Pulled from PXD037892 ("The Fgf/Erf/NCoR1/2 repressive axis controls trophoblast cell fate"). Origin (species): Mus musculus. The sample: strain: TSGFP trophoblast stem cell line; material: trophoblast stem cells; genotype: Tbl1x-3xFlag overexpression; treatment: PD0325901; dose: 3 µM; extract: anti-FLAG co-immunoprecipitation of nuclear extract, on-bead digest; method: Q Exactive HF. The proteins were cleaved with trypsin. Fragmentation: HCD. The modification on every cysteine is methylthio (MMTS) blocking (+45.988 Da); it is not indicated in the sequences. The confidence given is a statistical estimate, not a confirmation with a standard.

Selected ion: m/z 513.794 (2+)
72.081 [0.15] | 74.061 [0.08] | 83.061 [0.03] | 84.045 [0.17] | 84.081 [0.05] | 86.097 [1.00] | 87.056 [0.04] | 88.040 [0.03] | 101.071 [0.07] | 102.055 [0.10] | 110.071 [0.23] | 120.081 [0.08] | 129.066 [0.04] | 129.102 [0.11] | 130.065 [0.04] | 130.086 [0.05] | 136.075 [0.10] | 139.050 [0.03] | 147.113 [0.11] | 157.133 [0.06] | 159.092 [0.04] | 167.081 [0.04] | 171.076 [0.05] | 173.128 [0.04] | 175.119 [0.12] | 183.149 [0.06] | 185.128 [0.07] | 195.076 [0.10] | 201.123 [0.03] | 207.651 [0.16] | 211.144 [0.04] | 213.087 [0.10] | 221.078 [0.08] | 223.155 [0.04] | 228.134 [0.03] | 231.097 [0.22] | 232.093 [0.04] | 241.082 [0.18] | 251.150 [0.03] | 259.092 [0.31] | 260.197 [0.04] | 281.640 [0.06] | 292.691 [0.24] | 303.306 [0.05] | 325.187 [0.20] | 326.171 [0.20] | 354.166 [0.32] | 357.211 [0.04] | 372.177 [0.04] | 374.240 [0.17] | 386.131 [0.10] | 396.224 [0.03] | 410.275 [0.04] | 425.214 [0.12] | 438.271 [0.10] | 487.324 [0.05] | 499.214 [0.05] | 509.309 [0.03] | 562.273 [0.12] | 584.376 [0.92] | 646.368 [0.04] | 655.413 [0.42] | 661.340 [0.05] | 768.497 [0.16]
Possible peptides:
* EEIAPINLK (99%)
Modifications: none
Elemental formula: C46H79N11O15
Explained intensity: 67%
Bond coverage: 7 of 8
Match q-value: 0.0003
Source protein: Utrophin (Utrn, E9Q6R7)
Protein's organism: Mus musculus
Measured neutral mass: 1025.573 Da
Stretches of unproven order: none
Peak annotations: 84.045 immonium E-18; 84.081 immonium K-17; 86.097 immonium L/I; 87.056 immonium N; 102.055 a1; 129.102 y1-18; 130.086 y1-17; 147.113 y1; 157.133 internal IA-28; 183.149 internal PI-28; 185.128 internal IA; 211.144 internal PI; 228.134 internal IN; 231.097 a2; 241.082 b2-18; 259.092 b2; 260.197 y2; 292.691 y5^2; 325.187 internal PIN; 354.166 b3-18; 357.211 y3-17; 372.177 b3; 374.240 y3; 396.224 internal APIN; 438.271 internal PINL; 487.324 y4; 584.376 y5; 655.413 y6; 768.497 y7